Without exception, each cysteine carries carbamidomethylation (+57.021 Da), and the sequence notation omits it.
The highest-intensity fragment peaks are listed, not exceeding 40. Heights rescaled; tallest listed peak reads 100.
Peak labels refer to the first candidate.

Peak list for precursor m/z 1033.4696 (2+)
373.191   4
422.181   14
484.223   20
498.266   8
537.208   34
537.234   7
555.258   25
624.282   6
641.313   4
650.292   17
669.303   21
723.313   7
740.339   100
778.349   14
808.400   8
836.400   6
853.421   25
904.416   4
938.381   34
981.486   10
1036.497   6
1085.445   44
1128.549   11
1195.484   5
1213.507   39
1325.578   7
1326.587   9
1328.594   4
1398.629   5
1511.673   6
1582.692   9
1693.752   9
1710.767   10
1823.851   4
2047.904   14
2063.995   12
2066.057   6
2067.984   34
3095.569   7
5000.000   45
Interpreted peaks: 422.181 [y3], 537.208 [y4], 650.292 [y5], 778.349 [y6], 938.381 [y7], 1085.445 [y8], 1213.507 [y9], 1326.587 [y10], 1511.673 [y12], 1710.767 [y14], 1823.851 [y15], 484.223 [b4], 555.258 [b5], 669.303 [b6], 740.339 [b7], 853.421 [b8], 981.486 [b9], 1128.549 [b10], 1693.752 [y14-NH3], 723.313 [b7-NH3], 836.400 [b8-NH3], 1398.629 [b12-H2O], 373.191 [internal MLQ]
Best hit: (pyro)-QMLQANALQFCQIDSCR
Match probability: 99%
Not ruled out: none found
Mods: cyclisation to pyroglutamate on the N-terminus; Chemical formula: C85H136N26O28S3; Calculated monoisotopic mass: 2064.9180 Da; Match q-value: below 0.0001; Neutral mass: 2064.925 Da; Stretches of unproven order: Q1-M2, S15-R17

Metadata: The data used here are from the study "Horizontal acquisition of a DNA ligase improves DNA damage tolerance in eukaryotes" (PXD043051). The sample material stems from Adineta vaga. Peptides were generated by digestion with trypsin. The spectra were recorded on timsTOF Pro.